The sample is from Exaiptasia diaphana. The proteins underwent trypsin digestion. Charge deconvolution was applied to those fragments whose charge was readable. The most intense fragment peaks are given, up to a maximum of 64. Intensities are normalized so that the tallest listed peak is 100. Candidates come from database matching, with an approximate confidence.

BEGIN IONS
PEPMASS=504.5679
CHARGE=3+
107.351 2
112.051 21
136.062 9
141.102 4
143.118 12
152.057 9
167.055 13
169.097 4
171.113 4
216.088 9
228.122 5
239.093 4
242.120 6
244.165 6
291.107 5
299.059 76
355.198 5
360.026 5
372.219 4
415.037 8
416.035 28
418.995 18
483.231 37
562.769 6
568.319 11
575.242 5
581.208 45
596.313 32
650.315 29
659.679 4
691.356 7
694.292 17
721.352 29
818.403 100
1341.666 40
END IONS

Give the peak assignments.
244.165	y2 +PK
650.315	y5 +YDQ
721.352	y6 +A
818.403	y7 +P
581.208	b4
291.107	b4(2+)
694.292	b5 +L
355.198	y3-NH3
483.231	b4-H3PO4
242.120	b4-H3PO4(2+)
596.313	b5-H3PO4
141.102	PA-CO internal
169.097	PA internal
575.242	PAYDQ internal

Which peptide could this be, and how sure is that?
  S(ph)REQLPAYDQPK (99%)